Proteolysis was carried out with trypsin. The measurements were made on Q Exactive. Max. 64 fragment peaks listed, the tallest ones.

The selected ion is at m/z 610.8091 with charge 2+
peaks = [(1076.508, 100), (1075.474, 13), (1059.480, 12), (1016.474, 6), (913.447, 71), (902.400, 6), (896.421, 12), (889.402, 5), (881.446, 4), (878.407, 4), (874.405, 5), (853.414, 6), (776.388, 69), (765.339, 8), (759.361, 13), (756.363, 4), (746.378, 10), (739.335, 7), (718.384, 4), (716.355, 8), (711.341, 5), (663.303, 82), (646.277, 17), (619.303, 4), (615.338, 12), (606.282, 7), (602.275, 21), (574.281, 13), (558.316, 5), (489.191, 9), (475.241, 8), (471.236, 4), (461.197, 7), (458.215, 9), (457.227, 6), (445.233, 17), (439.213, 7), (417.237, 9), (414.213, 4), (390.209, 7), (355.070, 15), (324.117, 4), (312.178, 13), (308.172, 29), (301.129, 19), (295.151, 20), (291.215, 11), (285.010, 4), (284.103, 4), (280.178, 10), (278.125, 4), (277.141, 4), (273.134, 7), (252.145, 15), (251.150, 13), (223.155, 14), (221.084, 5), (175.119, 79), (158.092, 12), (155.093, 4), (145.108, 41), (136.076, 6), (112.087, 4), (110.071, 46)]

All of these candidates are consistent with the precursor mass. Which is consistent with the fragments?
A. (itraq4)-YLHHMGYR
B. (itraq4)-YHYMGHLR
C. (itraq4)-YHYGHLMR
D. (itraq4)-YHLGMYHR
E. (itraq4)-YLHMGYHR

D. The counts of b and y ions that match are 6 for A, 7 for B, 6 for C, 13 for D and 9 for E.

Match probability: 0.99
What each peak is: immonium H at 110.071, immonium R-NH3 at 112.087, immonium Y at 136.076, cleaved tag at 145.108, y1-NH3 at 158.092, y1 at 175.119, int. HL-CO at 223.155, int. HL at 251.150, int. YH-CO at 273.134, a1 at 280.178, y2-NH3 at 295.151, int. YH at 301.129, b1 at 308.172, y2 at 312.178, a2 at 417.237, int. HLGM at 439.213, b2 at 445.233, y7++ at 457.227, y3-NH3 at 458.215, y3 at 475.241, int. GMYH at 489.191, b3 at 558.316, y4 at 606.282, b4 at 615.338, y5-NH3 at 646.277, y5 at 663.303, a5 at 718.384, b5 at 746.378, y6-NH3 at 759.361, y6 at 776.388, y7-NH3 at 896.421, y7 at 913.447